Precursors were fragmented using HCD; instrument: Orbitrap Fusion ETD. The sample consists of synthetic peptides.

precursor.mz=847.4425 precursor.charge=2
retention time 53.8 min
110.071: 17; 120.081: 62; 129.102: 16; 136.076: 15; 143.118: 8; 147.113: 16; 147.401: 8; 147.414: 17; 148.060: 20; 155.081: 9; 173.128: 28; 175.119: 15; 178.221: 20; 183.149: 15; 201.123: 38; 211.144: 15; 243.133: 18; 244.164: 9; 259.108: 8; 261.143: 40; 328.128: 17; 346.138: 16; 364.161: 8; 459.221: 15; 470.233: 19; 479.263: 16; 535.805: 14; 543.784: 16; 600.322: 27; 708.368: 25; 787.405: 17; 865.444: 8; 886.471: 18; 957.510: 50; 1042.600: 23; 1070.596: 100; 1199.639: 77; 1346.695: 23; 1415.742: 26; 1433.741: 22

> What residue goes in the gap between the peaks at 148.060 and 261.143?
The gap is 113.083, which matches leucine or isoleucine (L/I), residue mass 113.084.

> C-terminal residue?
E = glutamate.

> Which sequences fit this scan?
{"GPLTFRDVAIEFSLE": 0.99}

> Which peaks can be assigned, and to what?
y1+ = 148.060 | y2+ = 261.143 | b2+ = 155.081 | b7+ = 787.405 | b8+ = 886.471 | b9+ = 957.510 | b9++ = 479.263 | b10+ = 1070.596 | b10++ = 535.805 | b11+ = 1199.639 | b11++ = 600.322 | b12+ = 1346.695 | b13+ = 1433.741 | y2-H2O+ = 243.133 | b13-H2O+ = 1415.742 | b13-H2O++ = 708.368 | a10+ = 1042.600 | int SL-CO = 173.128 | int PL-CO = 183.149 | int SL = 201.123 | int PL = 211.144 | immonium F = 120.081

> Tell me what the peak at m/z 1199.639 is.
m/z 1199.639 corresponds to b11+, i.e. the first 11 residues (GPLTFRDVAIE), charge 1+.

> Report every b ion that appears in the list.
b2, b7, b8, b9, b10, b11, b12 and b13.

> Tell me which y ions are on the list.
y1 and y2.

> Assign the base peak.
Ion b10+ is the peak at m/z 1070.596: the first 10 residues (GPLTFRDVAI), charge 1+.